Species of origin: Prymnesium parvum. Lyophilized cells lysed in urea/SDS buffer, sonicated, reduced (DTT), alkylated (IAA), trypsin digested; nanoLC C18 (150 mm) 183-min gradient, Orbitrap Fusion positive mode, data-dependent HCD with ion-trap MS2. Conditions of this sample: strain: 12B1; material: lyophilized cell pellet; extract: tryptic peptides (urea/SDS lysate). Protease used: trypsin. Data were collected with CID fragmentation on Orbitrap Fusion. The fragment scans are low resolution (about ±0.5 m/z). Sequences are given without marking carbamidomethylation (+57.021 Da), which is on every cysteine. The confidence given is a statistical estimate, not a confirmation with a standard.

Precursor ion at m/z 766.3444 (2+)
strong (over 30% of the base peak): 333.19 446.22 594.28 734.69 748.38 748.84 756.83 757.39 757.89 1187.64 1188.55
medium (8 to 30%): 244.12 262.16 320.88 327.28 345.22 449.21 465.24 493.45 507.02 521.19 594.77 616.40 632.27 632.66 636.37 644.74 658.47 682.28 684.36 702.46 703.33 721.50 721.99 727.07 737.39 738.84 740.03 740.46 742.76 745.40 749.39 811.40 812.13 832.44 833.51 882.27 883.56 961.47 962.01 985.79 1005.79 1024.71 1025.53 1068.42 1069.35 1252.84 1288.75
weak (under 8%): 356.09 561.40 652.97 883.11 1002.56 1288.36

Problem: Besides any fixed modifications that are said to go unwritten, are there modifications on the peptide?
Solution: No, none.

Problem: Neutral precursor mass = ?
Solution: Subtract 1.00728 from the m/z and multiply the result by 2: 1530.674 Da.

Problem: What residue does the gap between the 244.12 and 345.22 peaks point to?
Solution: That is a gap of 101.10, so it matches threonine (T) (residue mass 101.05).

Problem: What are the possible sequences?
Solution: {"ENTPEEEAWLADK": "99%"}

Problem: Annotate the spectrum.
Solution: 1187.64 = y10 | 757.39 = precursor-H2O++ | 446.22 = y4 | 594.28 = y10++ | 333.19 = y3 | 1188.55 = y10 iso1 | 832.44 = y7 | 703.33 = y6 | 1068.42 = b9-H2O | 632.27 = y5 | 644.74 = y11++ | 882.27 = b8-H2O | 345.22 = b3 | 961.47 = y8 | 327.28 = b3-H2O | 244.12 = b2 | 1288.75 = y11 | 833.51 = y7 iso1 | 262.16 = y2 | 811.40 = b7-H2O | 1069.35 = b9-H2O iso1 | 682.28 = b6-H2O | 883.11 = b8-H2O iso1